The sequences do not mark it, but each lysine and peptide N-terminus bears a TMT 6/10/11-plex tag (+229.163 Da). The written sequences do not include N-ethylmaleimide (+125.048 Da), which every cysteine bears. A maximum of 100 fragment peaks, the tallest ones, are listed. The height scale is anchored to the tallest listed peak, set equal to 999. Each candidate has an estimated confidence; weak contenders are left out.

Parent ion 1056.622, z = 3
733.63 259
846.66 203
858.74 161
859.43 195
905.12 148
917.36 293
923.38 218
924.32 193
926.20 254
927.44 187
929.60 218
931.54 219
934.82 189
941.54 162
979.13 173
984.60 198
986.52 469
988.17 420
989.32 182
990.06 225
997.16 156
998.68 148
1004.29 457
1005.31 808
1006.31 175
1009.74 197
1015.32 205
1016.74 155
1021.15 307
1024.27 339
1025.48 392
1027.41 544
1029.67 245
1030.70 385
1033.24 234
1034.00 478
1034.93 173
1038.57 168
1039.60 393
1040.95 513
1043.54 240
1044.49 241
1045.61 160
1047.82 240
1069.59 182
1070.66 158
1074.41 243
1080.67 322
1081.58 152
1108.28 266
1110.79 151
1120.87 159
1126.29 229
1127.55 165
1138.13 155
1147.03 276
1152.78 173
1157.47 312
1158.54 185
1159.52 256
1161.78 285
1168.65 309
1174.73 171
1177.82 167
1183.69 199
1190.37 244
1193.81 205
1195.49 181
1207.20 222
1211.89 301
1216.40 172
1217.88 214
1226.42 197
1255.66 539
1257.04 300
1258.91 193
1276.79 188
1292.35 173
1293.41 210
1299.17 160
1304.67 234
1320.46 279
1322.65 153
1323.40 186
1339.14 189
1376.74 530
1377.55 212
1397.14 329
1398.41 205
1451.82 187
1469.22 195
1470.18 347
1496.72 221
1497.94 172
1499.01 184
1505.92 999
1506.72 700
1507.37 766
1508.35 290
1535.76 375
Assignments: y2 (733.63) | y3 (846.66) | y4 (1009.74) | y5 (1080.67) | y6 (1193.81) | y7 (1322.65) | y8 (1451.82) | y9++ (905.12) | y11++ (1005.31) | y12++ (1069.59) | y13++ (1126.29) | y14++ (1190.37) | y15++ (1255.66) | y16++ (1320.46) | y17++ (1376.74) | b6 (917.36) | b7 (1030.70) | b8 (1159.52) | b13++ (988.17) | b14++ (1044.49) | b16++ (1161.78) | b18++ (1397.14) | y5 M+1 (1081.58)
Ranking:
1. ADLEMQIESLKEELAYLKK (99%)
Mods: only the fixed ones
Chemical formula: C132[13C]16H247N27[15N]4O41S
Share of listed intensity explained: 26%
Backbone bonds with an ion: 16 of 18
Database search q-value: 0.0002
Order not shown by the fragments: A1-D2, S9-L10

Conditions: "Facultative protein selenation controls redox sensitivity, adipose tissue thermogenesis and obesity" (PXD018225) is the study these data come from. Sample organism: Mus musculus. Enzyme used for proteolysis: trypsin. Setup: LTQ Orbitrap Velos, CID. Low-resolution MS/MS; allow 0.5 m/z on fragment masses.